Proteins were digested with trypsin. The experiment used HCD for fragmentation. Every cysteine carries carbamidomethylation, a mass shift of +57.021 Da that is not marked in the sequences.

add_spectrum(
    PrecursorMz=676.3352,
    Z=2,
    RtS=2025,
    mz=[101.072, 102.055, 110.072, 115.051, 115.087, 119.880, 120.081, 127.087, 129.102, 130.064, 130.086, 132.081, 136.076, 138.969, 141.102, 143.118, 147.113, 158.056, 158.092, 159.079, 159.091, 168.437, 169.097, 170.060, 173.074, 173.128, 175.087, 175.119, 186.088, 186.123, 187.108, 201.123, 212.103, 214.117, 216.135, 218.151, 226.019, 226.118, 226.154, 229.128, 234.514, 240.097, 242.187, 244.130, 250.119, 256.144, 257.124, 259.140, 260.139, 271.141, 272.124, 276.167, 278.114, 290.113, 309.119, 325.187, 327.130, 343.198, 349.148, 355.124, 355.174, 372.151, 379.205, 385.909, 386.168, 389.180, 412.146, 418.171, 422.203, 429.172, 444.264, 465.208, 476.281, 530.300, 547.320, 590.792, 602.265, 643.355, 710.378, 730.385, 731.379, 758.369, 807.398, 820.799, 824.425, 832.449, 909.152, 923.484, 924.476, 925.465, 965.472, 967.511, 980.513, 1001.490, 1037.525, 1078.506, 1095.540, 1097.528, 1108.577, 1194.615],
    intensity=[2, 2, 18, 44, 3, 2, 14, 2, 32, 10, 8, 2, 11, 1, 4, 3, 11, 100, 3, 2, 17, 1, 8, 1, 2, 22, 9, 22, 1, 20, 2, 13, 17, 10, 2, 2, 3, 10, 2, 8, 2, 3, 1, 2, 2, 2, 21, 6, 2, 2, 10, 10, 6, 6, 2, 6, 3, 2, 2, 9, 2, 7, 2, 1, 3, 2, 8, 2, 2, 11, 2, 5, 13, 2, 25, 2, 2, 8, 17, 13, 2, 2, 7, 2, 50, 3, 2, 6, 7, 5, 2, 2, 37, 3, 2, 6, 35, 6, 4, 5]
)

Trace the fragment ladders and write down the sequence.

Precursor (2+) at m/z 676.3352: neutral mass 1350.656 Da.

y ladder from the C-terminus, baseline water + proton = 19.018:
y1 175.119: +156.101 = R
y2 276.167: +101.048 = T
y4 476.281: +200.114 = possibly L/I + S, or T + V (order not shown)
y5 547.320: +71.039 = A
y6 710.378: +163.058 = Y
y7 824.425: +114.047 = N
y? 980.513: +156.088 = possibly R, or G + V (order not shown)
y? 1095.540: +115.027 = D
y? 1194.615: +99.075 = V
Gap between the last y ion and the whole peptide (MH+): 157.05 = N with the terminal +43.01

For the b series, read from the N-terminus and start from a proton (1.007):
b1 158.056: +157.049 = N with the terminal +43.01
b2 257.124: +99.068 = V
b3 372.151: +115.027 = D
b4 429.172: +57.021 = G

b 429.172 plus y 824.425 differs from the neutral mass plus two protons by 99.07 = V

Partial sequence: (carb)-NVDGVNYA<200.114>TR.

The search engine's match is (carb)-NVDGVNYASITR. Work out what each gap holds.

SI accounts for the 200.114 gap (calc. 200.116).
The peptide's calculated mass is 1350.653 Da.

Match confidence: 0.99
Fragment matches: imm Y (136.076), b1 (158.056), y1-NH3 (158.092), SI-CO internal (173.128), y1 (175.119), VN-CO internal (186.123), SI internal (201.123), VN internal (214.117), a2 (229.128), b2-NH3 (240.097), NY-CO internal (250.119), b2 (257.124), y2-NH3 (259.140), GVN internal (271.141), VDG internal (272.124), y2 (276.167), NY internal (278.114), NYA internal (349.148), b3-NH3 (355.124), b3 (372.151), DGVN internal (386.168), b4-NH3 (412.146), b4 (429.172), y4 (476.281), y5 (547.320), y6 (710.378), y7-NH3 (807.398), y7 (824.425), y9 (980.513), y10-NH3 (1078.506), y10 (1095.540), y11 (1194.615)